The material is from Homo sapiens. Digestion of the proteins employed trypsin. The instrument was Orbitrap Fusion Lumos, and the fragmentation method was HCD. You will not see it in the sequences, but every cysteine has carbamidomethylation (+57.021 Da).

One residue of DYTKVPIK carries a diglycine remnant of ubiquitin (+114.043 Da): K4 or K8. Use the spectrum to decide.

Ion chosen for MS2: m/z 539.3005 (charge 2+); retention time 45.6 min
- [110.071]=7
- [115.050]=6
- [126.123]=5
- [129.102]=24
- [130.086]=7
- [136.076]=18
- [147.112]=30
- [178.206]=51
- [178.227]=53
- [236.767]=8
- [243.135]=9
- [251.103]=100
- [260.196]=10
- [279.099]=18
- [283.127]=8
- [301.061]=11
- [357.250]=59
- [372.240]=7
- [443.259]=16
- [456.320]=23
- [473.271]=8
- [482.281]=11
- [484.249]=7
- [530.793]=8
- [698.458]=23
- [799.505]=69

It sits on K4: DYTK[GG]VPIK. K4 fits y1 at 147.112, y3 at 357.250 and y4 at 456.320; the alternative, K8, fails to.

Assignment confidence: 0.99
Explained peaks: 129.102 [y1-H2O], 130.086 [y1-NH3], 136.076 [immonium Y], 147.112 [y1], 251.103 [a2], 260.196 [y2], 279.099 [b2], 357.250 [y3], 443.259 [internal TK[GG]V], 456.320 [y4], 473.271 [y7-NH3^2], 530.793 [parent-NH3^2], 698.458 [y5], 799.505 [y6]